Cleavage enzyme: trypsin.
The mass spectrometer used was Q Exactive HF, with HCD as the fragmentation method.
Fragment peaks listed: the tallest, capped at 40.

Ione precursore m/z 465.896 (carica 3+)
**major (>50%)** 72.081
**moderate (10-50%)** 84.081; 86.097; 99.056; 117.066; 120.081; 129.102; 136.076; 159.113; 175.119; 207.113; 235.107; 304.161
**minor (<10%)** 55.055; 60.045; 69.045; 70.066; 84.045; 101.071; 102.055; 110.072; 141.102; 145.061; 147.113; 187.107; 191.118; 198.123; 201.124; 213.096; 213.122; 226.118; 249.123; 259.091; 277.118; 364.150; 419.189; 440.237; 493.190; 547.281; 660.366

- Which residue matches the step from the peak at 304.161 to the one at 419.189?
  The gap amounts to 115.028; the matching residue is aspartate (D) at residue mass 115.027.

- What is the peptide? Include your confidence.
  - GSVSFEEIKDER - 99%

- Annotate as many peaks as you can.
  60.045 immonium S; 72.081 immonium V; 84.045 immonium E-H2O; 84.081 immonium K-NH3; 86.097 immonium L/I; 102.055 immonium E; 117.066 a(2); 120.081 immonium F; 145.061 b(2); 159.113 int. SV-CO; 175.119 y(1); 187.107 int. SV; 207.113 int. SF-CO; 226.118 b(3)-H2O; 235.107 int. SF; 249.123 int. FE-CO; 259.091 int. EE; 277.118 int. FE; 304.161 y(2); 364.150 int. SFE; 419.189 y(3); 493.190 int. SFEE; 547.281 y(4); 660.366 y(5)

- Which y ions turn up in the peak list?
  y1, y2, y3, y4 and y5.